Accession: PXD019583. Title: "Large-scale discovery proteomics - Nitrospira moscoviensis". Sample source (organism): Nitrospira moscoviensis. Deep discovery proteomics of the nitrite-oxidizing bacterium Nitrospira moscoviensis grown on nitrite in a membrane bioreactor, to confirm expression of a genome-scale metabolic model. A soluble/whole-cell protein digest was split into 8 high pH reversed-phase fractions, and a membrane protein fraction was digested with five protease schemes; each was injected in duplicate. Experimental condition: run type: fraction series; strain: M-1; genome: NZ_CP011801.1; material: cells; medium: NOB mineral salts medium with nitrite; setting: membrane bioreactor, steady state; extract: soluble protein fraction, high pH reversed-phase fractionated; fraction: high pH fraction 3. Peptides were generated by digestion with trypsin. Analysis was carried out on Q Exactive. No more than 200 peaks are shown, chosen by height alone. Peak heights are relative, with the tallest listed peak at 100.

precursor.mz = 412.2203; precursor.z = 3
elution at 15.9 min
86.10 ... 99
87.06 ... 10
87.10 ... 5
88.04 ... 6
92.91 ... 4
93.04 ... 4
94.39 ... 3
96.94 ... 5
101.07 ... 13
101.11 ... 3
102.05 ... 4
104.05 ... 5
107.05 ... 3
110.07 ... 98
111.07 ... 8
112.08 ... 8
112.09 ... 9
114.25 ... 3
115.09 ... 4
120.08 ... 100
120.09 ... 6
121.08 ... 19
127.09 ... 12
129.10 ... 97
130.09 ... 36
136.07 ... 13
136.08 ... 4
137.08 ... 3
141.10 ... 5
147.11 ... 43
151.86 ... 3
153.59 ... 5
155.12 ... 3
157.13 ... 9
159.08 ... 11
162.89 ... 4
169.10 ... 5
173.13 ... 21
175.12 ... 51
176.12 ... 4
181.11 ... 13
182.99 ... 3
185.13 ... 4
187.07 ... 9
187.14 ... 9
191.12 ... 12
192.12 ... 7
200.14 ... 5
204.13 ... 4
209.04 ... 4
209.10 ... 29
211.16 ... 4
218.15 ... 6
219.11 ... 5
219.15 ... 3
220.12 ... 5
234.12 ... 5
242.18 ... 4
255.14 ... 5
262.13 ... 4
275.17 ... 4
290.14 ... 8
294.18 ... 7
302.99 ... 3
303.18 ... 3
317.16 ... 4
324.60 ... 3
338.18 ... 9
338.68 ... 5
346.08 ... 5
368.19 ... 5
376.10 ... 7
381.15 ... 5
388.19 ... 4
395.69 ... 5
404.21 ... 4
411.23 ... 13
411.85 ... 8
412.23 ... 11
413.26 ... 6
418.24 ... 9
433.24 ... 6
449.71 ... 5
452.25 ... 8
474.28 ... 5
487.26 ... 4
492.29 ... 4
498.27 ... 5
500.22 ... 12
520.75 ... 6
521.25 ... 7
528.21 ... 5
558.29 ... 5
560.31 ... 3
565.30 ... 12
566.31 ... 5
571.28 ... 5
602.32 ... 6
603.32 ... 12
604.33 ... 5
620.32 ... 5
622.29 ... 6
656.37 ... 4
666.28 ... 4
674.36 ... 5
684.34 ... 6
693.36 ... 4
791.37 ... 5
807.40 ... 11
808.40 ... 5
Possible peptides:
1) KDALNQFKDR - high, 98%
Modifications: none
Precursor mass error: -6.1 ppm
Cleavages seen: 6 of 9
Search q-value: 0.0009
Protein match: Putative (Glutamate-ammonia-ligase) adenylyltransferase, subunit A (Modular protein) (NITMOv2_1289, A0A0K2GAU2)
Protein's organism: Nitrospira moscoviensis
Neutral mass: 1233.639 Da
Residues the ladder does not order: K1-L4
Peak identities: 86.10 (imm L/I); 87.06 (imm N); 87.10 (imm L/I M+1); 88.04 (imm D); 101.07 (imm Q); 101.11 (a1); 112.09 (imm R-NH3); 120.08 (imm F); 121.08 (imm F M+1); 175.12 (y1); 176.12 (y1 M+1); 290.14 (y2); 338.18 (y5-H2O++); 338.68 (y5-H2O++ M+1); 395.69 (y6-NH3++); 404.21 (y6++); 418.24 (y3); 487.26 (y8-H2O++); 565.30 (y4); 566.31 (y4 M+1); 693.36 (y5); 807.40 (y6); 808.40 (y6 M+1)